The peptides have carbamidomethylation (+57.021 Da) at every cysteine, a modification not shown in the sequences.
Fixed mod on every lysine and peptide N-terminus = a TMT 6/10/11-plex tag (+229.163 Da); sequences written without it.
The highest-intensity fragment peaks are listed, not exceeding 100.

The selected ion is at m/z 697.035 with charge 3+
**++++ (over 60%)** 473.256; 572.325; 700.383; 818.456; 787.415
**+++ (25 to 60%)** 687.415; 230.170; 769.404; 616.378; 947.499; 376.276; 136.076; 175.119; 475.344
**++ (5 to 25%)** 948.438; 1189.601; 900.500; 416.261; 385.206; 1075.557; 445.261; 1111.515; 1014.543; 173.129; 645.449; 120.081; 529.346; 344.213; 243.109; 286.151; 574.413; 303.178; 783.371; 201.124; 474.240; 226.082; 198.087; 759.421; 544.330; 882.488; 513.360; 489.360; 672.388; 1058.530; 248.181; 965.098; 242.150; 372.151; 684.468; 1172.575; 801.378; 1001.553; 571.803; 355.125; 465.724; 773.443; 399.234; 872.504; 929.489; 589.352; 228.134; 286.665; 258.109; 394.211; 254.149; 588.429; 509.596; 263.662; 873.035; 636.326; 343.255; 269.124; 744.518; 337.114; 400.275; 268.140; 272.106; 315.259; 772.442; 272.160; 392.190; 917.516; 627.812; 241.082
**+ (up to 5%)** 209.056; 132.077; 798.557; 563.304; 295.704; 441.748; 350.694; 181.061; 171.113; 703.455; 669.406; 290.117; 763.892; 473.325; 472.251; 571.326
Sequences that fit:
1) NEVQSLNQEMASLLQR (prob. 99%)
Matched intensity: 66% | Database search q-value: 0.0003 | Protein: Golgin subfamily A member 5 (GOLGA5, Q8TBA6) | Protein's organism: Homo sapiens
What each peak is:
y1: 175.119
y2: 303.178
y3: 416.261
y4: 529.346
y5: 616.378
y6: 687.415
y7: 818.456
y8: 947.499
y9: 1075.557
y10: 1189.601
b1: 344.213
b2: 473.256
b3: 572.325
b4: 700.383
b5: 787.415
b6: 900.500
b7: 1014.543
y2-NH3: 286.151
y3-NH3: 399.234
y6-H2O: 669.406
y8-H2O: 929.489
y9-NH3: 1058.530
y10-NH3: 1172.575
b5-H2O: 769.404
b6-H2O: 882.488
a2: 445.261
a3: 544.330
a4: 672.388
a5: 759.421
a6: 872.504
internal SL-CO: 173.129
internal SL: 201.124
internal VQ: 228.134
internal LQ: 242.150
internal NQ: 243.109
internal ASL-H2O: 254.149
internal QE: 258.109
internal MAS-H2O: 272.106
internal ASL: 272.160
internal MAS: 290.117
internal NQE: 372.151
cleaved tag: 230.170

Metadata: Organism of origin: Homo sapiens. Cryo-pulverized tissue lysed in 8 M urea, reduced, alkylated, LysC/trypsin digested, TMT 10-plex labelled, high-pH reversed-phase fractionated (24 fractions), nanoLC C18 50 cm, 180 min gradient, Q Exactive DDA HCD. Conditions of this sample: material: lung tissue; clinical group: never-smoker lung adenocarcinoma without EGFR or ALK alteration; extract: tryptic peptides, high-pH reversed-phase fraction, global proteome; fraction: 10. Proteolytic enzyme: trypsin. Instrument: Q Exactive; fragmentation: HCD.